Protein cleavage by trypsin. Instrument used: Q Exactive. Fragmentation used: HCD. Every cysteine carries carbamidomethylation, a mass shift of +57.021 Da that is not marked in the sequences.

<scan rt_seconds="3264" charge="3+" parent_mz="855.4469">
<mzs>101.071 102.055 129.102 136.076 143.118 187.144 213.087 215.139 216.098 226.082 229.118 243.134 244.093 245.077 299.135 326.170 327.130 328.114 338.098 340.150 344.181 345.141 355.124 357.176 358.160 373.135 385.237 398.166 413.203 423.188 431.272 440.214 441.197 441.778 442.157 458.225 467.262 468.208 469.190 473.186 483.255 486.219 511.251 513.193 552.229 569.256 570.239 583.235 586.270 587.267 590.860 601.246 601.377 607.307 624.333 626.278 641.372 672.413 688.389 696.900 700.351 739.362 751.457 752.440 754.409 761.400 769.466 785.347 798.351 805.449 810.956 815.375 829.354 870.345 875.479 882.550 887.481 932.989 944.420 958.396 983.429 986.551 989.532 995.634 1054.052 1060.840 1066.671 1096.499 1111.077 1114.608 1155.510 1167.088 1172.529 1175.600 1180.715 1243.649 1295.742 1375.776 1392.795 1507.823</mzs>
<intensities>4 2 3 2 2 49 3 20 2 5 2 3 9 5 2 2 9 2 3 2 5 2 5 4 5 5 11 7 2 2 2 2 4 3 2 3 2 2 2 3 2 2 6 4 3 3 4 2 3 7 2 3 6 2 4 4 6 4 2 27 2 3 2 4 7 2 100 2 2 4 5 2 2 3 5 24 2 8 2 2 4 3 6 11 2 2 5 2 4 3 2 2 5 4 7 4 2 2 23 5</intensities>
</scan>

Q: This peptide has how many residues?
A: 23 residues long.

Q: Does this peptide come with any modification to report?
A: No modifications to list.

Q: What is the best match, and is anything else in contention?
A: TLENELDELDPDNALLPAGLRQK
Estimated probability: 99%

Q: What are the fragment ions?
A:
101.071 imm(Q)
102.055 imm(E)
129.102 y1-H2O
187.144 a2
213.087 DP internal
215.139 b2
216.098 EN-CO internal
226.082 EN-H2O internal
229.118 LD internal
243.134 LE internal
244.093 EN internal
245.077 DE internal
326.170 b3-H2O
327.130 PDN internal
328.114 DPD internal
340.150 ELD-H2O internal
344.181 b3
355.124 ENE-H2O internal
357.176 LEN internal
358.160 ELD internal
373.135 ENE internal
385.237 y7^2
398.166 PDNA internal
431.272 y3
440.214 b4-H2O
441.197 b4-NH3
441.778 y8^2
442.157 DPDN internal
458.225 b4
473.186 DELD internal
486.219 LENE internal
511.251 PDNAL internal
569.256 b5-H2O
570.239 b5-NH3
587.267 b5
590.860 y11^2
601.377 y5
624.333 PDNALL internal
672.413 y6
688.389 y13-NH3^2
696.900 y13^2
700.351 b6
752.440 y7-NH3
754.409 y14^2
769.466 y7
798.351 b7-NH3
810.956 y15^2
815.375 b7
875.479 y16^2
882.550 y8
932.989 y17^2
944.420 b8
989.532 y18^2
995.634 y9
1054.052 y19^2
1066.671 y10
1111.077 y20^2
1155.510 b10-NH3
1167.088 y21-NH3^2
1172.529 b10
1175.600 y21^2
1180.715 y11
1295.742 y12
1375.776 y13-NH3
1392.795 y13
1507.823 y14